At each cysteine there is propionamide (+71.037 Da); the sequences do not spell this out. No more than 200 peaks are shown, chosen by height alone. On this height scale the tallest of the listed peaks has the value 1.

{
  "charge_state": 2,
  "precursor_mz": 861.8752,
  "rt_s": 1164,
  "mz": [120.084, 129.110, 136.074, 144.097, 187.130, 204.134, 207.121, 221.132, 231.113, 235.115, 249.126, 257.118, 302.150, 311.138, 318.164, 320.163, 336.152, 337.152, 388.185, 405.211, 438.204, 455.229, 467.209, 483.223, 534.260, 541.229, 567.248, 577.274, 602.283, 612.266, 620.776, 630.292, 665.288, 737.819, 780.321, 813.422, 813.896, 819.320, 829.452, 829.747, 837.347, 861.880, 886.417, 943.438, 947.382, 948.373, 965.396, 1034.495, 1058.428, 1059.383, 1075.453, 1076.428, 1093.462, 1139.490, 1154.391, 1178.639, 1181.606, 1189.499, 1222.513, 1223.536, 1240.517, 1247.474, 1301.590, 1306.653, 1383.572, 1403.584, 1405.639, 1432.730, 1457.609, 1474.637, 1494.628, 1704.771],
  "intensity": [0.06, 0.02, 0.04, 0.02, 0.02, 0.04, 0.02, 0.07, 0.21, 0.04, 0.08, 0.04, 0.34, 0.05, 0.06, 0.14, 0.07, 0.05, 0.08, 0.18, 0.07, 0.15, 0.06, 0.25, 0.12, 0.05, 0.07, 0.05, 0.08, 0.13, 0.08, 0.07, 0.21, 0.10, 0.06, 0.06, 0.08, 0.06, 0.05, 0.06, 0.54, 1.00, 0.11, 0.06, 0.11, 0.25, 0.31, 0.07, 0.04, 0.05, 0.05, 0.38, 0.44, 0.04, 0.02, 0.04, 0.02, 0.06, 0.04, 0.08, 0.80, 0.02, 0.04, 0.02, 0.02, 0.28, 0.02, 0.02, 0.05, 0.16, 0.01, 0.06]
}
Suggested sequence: FTAYFQQGDMESNGK
Estimated confidence: 99%
Lower-ranked matches: nothing close
PTMs: none; Formula: C75H107N19O26S; Calculated monoisotopic mass: 1721.7355 Da; Error: +0.2 ppm; Intensity explained: 82%; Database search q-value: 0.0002; Precursor neutral mass: 1721.736 Da; Order not fixed by the main ion series: F1-T2, S12-N13, G14-K15
Fragment matches: 120.084 -> Imm-F; 136.074 -> Imm-Y; 204.134 -> y2; 221.132 -> a2; 231.113 -> b2-18; 249.126 -> b2; 302.150 -> b3-18; 311.138 -> int(YF); 320.163 -> b3; 388.185 -> y4-17; 405.211 -> y4; 455.229 -> a4; 483.223 -> b4; 534.260 -> y5; 612.266 -> y11-17^2; 620.776 -> y11^2; 630.292 -> b5; 665.288 -> y6; 737.819 -> y13^2; 780.321 -> y7; 819.320 -> y8-18; 837.347 -> y8; 861.880 -> precursor^2; 886.417 -> b7; 943.438 -> b8; 947.382 -> y9-18; 948.373 -> y9-17; 965.396 -> y9; 1075.453 -> y10-18; 1076.428 -> y10-17; 1093.462 -> y10; 1189.499 -> b10; 1222.513 -> y11-18; 1240.517 -> y11; 1403.584 -> y12; 1457.609 -> y13-17; 1474.637 -> y13

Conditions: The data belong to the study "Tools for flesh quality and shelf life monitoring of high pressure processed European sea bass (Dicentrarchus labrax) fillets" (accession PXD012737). This one is from Dicentrarchus labrax. Recorded for this sample: run type: pooled QC. Digestion enzyme: trypsin. Acquisition instrument: TripleTOF 5600.